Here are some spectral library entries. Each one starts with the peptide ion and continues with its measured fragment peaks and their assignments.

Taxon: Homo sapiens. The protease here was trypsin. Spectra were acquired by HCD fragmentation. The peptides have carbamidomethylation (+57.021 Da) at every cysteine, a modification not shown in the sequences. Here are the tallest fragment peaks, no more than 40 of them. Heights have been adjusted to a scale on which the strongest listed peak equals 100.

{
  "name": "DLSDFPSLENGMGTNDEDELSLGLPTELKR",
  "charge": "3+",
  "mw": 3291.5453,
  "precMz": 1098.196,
  "x": [120.082, 175.120, 201.124, 229.119, 316.152, 331.168, 372.227, 413.168, 427.223, 431.180, 465.163, 533.230, 550.254, 560.238, 578.252, 743.446, 856.528, 905.781, 913.551, 955.128, 994.008, 1026.642, 1088.041, 1113.670, 1145.061, 1201.074, 1209.597, 1210.080, 1266.643, 1309.656, 1310.129, 1349.155, 1350.657, 1355.800, 1358.170, 1431.702, 1432.207, 1490.228, 1532.728, 1534.214],
  "abundance": [8.5, 9.5, 53.3, 35.3, 10.2, 8.6, 9.2, 14.3, 8.3, 39.5, 12.9, 8.9, 22.3, 7.5, 21.6, 62.0, 8.1, 21.8, 31.7, 9.5, 9.6, 9.8, 17.2, 21.5, 16.4, 11.1, 11.8, 21.8, 14.9, 11.1, 12.7, 8.9, 20.7, 10.6, 100.0, 8.0, 16.2, 7.7, 8.0, 8.2],
  "ann": ["imm. F", "y1+", "a2+", "b2+", "b3+", "", "y6++", "b4-H2O+", "int. PSLE", "b4+", "", "", "a5+", "b5-H2O+", "b5+", "y6+", "y7+", "", "y8+", "", "y18++", "y9+", "y20++", "y10+", "y21++", "y22-NH3++", "", "", "", "", "", "y25-H2O++", "", "y12+", "y25++", "y26++", "y26++ isotope", "", "y28++", ""]
}
How sure: 99%

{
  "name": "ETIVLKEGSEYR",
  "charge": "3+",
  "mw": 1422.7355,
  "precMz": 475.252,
  "x": [102.056, 110.072, 116.017, 120.081, 129.102, 130.087, 133.043, 136.076, 140.071, 147.113, 171.149, 175.119, 185.092, 185.165, 187.144, 195.076, 203.102, 204.134, 213.087, 213.160, 239.094, 240.134, 242.186, 280.165, 308.161, 319.161, 338.182, 373.118, 426.195, 434.711, 479.191, 490.277, 491.252, 540.786, 580.238, 611.278, 722.311, 740.320, 868.416, 981.500],
  "abundance": [9.4, 6.6, 4.3, 9.0, 100.0, 6.5, 7.2, 6.3, 14.5, 7.3, 5.0, 12.8, 9.9, 21.4, 6.7, 4.4, 4.4, 8.8, 11.5, 8.0, 4.7, 4.7, 8.7, 4.6, 6.4, 5.5, 18.4, 4.1, 5.2, 17.9, 4.1, 5.1, 7.9, 4.4, 12.7, 27.3, 7.7, 46.7, 17.9, 6.4],
  "ann": ["a1+", "", "", "", "", "", "", "imm. Y", "", "", "", "y1+", "", "int. IV-CO", "", "", "a2+", "", "b2-H2O+", "int. IV", "", "", "int. LK", "", "", "", "y2+", "", "y7-NH3++", "y7++", "", "", "y8++", "y9++", "", "y5+", "y6-H2O+", "y6+", "y7+", "y8+"]
}
How sure: 99%